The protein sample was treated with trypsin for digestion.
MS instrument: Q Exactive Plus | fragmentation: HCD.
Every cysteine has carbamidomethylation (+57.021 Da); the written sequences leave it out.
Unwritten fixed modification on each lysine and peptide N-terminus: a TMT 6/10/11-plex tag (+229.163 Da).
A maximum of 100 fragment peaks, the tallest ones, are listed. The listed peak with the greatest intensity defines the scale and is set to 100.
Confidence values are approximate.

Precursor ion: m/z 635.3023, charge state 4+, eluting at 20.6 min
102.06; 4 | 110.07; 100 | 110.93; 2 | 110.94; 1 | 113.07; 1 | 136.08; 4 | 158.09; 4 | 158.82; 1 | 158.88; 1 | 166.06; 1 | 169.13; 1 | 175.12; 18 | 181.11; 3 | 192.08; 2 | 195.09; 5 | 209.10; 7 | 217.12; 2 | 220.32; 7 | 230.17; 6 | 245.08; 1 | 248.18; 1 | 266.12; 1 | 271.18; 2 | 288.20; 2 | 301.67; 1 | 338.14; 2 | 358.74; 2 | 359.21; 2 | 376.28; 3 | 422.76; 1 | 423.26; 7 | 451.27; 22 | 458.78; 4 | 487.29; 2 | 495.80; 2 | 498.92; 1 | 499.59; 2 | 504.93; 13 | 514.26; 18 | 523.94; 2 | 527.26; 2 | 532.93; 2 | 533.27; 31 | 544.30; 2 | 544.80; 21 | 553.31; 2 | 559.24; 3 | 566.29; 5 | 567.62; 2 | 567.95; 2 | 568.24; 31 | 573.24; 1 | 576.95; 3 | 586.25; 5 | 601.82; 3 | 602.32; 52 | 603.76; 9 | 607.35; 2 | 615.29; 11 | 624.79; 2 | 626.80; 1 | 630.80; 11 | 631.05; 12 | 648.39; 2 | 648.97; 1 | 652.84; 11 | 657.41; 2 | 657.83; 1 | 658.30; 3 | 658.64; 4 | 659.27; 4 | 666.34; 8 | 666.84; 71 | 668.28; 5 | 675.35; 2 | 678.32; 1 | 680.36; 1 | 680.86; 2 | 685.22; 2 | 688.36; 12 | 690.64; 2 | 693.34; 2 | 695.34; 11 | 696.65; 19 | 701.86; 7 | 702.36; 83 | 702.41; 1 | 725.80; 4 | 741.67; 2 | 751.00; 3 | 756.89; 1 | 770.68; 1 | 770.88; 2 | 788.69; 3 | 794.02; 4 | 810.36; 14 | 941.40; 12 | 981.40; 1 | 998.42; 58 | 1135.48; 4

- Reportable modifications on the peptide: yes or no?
  None to report.

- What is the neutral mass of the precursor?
  The m/z less the proton mass (1.00728), all multiplied by 4, is 2537.180 Da.

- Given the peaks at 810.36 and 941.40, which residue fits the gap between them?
  Difference 131.04, in line with methionine (M) (residue mass 131.04).

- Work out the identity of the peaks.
  imm. E = 102.06; imm. H = 110.07; imm. Y = 136.08; y1-NH3 = 158.09; y1 = 175.12; int(AH-CO) = 181.11; int(HG) = 195.09; int(AH) = 209.10; cleaved tag = 230.17; int(DE) = 245.08; int(AHG) = 266.12; y2-NH3 = 271.18; y2 = 288.20; int(EAH) = 338.14; b2^2+ = 358.74; b1 = 359.21; b3^2+ = 423.26; y3 = 451.27; b4^2+ = 458.78; b5^2+ = 487.29; b10^3+ = 514.26; b11^3+ = 533.27; b6^2+ = 544.80; y9-H2O^2+ = 559.24; y4 = 566.29; y9^2+ = 568.24; b12^3+ = 576.95; b7^2+ = 602.32; y10^2+ = 603.76; b13^3+ = 615.29; prec-H2O^4+ = 630.80; prec-NH3^4+ = 631.05; b8-H2O^2+ = 657.83; b14^3+ = 658.30; y11-H2O^2+ = 659.27; b8^2+ = 666.84; y11^2+ = 668.28; b9-H2O^2+ = 693.34; y5 = 695.34; b15^3+ = 696.65; b9^2+ = 702.36; y12^2+ = 725.80; b16^3+ = 751.00; b10^2+ = 770.88; y6 = 810.36; y7 = 941.40; y8-NH3 = 981.40; y8 = 998.42; y9 = 1135.48

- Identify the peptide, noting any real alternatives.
  EKEAGDDEAHGMDEDYLR
Match confidence: 0.99

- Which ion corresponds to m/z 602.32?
  Identity of m/z 602.32: b7^2+ - the first 7 residues (EKEAGDD), charge 2+.

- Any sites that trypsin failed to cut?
  1, namely after K2.